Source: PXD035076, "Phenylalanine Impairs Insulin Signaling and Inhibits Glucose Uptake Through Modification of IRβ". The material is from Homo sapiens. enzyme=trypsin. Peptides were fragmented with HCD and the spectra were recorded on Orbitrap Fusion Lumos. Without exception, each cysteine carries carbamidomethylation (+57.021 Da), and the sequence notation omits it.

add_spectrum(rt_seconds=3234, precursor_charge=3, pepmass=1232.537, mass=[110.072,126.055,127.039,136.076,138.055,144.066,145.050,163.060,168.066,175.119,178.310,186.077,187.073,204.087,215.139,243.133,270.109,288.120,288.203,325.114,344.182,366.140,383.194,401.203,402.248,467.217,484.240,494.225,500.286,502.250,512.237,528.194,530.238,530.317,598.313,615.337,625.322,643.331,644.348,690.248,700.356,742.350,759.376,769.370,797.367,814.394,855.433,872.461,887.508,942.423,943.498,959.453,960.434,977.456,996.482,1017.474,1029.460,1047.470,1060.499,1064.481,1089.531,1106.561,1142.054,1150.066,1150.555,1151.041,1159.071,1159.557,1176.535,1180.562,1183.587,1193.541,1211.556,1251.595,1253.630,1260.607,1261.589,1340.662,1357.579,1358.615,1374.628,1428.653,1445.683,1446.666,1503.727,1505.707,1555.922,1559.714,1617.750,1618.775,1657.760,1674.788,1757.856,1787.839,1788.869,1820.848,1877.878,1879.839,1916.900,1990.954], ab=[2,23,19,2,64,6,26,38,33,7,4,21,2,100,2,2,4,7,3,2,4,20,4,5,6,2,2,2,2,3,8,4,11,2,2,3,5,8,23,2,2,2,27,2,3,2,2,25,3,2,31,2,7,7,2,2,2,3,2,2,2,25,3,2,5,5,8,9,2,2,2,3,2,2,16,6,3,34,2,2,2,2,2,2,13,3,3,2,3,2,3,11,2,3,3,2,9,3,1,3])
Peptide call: GETLEIGN(+1378.48)YSFYALDNQNLR
ID confidence: 90%
Modifications: an N-glycan of composition HexNAc2Hex6 on N8; Chemical formula: C154H239N29O75; Intensity explained: 73%; Bond coverage: 17 of 19; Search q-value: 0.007; Source protein: Insulin receptor (INSR, P06213); Residues: 417-436; Observed mass: 3694.589 Da; Residues the ladder does not order: G1-E2, E5-I6
Fragment assignments:
- Y immonium, 136.076
- HexNAc fragment, 138.055
- HexNAc fragment, 144.066
- HexNAc-2H2O, 168.066
- y1, 175.119
- HexNAc-H2O, 186.077
- b2, 187.073
- HexNAc, 204.087
- internal-TL, 215.139
- internal-LE, 243.133
- b3-18, 270.109
- b3, 288.120
- y2, 288.203
- internal-ETL, 344.182
- HexHexNAc, 366.140
- b4-18, 383.194
- b4, 401.203
- y3, 402.248
- b5-18, 512.237
- Hex2HexNAc, 528.194
- a6, 615.337
- b6-18, 625.322
- b6, 643.331
- y5, 644.348
- b7, 700.356
- y6-17, 742.350
- y6, 759.376
- b8-17, 797.367
- b8, 814.394
- y7-17, 855.433
- y7, 872.461
- y8, 943.498
- b9-18, 959.453
- b9-17, 960.434
- b9, 977.456
- b10-17, 1047.470
- b10, 1064.481
- y9-17, 1089.531
- y9, 1106.561
- Y0^2, 1159.071
- b11-18, 1193.541
- b11, 1211.556
- y10, 1253.630
- Y1^2, 1260.607
- y11, 1340.662
- b12-17, 1357.579
- b12, 1374.628
- b13-17, 1428.653
- y12, 1503.727
- y13, 1617.750
- y14-17, 1657.760
- y14, 1674.788
- b16, 1787.839
- y16, 1916.900